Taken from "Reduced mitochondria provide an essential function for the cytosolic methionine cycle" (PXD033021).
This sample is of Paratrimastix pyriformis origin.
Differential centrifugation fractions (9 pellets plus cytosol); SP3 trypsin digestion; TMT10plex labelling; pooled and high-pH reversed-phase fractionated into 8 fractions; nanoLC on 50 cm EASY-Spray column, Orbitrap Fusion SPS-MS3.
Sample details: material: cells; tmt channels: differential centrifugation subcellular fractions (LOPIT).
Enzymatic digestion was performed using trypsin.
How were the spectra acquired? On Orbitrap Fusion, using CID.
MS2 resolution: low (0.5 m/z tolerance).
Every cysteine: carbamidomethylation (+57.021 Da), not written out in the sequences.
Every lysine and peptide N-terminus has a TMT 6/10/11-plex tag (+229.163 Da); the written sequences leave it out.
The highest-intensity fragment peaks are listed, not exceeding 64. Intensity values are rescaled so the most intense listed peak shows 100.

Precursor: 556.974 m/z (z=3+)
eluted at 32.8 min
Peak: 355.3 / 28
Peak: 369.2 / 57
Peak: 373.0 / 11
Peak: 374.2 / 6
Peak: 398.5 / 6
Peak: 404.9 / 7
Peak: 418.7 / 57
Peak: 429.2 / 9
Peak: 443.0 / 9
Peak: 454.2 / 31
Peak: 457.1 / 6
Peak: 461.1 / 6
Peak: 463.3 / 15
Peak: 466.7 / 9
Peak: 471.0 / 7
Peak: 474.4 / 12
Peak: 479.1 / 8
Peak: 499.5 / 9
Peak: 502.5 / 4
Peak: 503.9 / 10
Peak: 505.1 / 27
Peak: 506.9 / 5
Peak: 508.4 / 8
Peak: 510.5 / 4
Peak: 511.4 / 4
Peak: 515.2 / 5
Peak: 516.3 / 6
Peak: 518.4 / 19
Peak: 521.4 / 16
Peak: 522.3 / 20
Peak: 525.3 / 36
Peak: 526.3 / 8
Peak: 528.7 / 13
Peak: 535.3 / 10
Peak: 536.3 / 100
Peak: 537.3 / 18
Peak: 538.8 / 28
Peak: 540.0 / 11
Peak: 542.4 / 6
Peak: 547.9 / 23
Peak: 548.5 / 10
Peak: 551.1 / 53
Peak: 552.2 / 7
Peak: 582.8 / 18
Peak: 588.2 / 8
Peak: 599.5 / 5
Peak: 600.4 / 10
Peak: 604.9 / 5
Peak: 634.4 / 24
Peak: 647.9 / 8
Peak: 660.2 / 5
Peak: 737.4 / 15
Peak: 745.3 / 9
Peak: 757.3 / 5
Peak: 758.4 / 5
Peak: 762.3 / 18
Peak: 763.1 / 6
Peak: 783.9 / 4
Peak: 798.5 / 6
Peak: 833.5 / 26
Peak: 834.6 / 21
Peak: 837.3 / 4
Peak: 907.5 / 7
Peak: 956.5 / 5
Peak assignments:
634.4 y3 +EQ(+0.98)K
762.3 y4 +Q
833.5 y5 +A
466.7 y6^2 +V
535.3 y7^2 +H
600.4 b4
737.4 b5 +H
369.2 b5^2
418.7 b6^2 +V
907.5 b7 +A
454.2 b7^2
518.4 b8^2 +Q
582.8 b9^2 +E
525.3 b3-H2O
515.2 a3
551.1 parent-H2O^3
763.1 y4 M+1
Potential peptides:
1) QGQGHVAQEQ(+0.98)K | 98%
Chemical formula: C65[13C]8H119N19[15N]2O23 | Matched intensity: 42% | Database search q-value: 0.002 | From protein: Pyruvate:ferredoxin oxidoreductase (PAPYR_13313, A0ABQ8U3Y7) | Species: Paratrimastix pyriformis | Observed mass: 1667.900 Da